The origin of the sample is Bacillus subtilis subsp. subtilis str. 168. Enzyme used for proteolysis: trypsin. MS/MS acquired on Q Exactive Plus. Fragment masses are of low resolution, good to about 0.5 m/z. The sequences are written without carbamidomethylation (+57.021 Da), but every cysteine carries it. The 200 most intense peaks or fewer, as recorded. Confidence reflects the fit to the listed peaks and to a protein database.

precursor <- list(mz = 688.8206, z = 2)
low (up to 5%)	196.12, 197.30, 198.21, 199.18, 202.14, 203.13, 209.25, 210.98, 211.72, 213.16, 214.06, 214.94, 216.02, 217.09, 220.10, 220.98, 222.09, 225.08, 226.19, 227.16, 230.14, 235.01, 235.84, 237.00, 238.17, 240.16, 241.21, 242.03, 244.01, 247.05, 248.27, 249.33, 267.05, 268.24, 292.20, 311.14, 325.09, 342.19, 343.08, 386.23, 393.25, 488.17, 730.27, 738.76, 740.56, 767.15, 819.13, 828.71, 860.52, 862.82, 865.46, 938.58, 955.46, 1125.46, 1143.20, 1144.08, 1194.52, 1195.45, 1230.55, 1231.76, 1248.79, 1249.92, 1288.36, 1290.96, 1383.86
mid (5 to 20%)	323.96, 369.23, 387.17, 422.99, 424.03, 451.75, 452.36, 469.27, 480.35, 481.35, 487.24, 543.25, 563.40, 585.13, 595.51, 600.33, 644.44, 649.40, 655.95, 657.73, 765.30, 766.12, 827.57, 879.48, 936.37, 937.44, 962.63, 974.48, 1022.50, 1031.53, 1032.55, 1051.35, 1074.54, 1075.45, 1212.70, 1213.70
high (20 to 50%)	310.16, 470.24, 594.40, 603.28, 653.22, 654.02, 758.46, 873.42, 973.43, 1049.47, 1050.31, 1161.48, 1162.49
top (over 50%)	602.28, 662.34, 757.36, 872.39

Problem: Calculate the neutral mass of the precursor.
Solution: From (m/z − 1.00728) × 2 we get 1375.627 Da.

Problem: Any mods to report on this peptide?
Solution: No reportable modification.

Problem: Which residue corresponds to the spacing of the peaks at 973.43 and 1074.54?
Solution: Here the gap is 101.11, a match for threonine (T) with its residue mass of 101.05.

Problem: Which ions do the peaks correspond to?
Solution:
| m/z | ion |
|---|---|
| 310.16 | y2 |
| 480.35 | y4 |
| 594.40 | y5 |
| 757.36 | y6 |
| 872.39 | y7 |
| 973.43 | y8 |
| 1074.54 | y9 |
| 1161.48 | y10 |
| 216.02 | b2 |
| 292.20 | y2-H2O |
| 955.46 | y8-H2O |
| 198.21 | b2-H2O |
| 386.23 | b4-H2O |
| 387.17 | b4-NH3 |
| 602.28 | b6-H2O |
| 765.30 | b7-H2O |
| 936.37 | b9-H2O |
| 1049.47 | b10-H2O |
| 481.35 | y4 M+1 |
| 595.51 | y5 M+1 |
| 603.28 | b6-H2O M+1 |
| 758.46 | y6 M+1 |
| 873.42 | y7 M+1 |
| 974.48 | y8 M+1 |
| 1050.31 | b10-H2O M+1 |
| 1075.45 | y9 M+1 |
| 1162.49 | y10 M+1 |

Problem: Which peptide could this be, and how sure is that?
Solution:
* QSSTTDYNGIYK: 0.99

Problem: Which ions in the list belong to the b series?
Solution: b2.

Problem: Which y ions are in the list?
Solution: y2, y4, y5, y6, y7, y8, y9 and y10.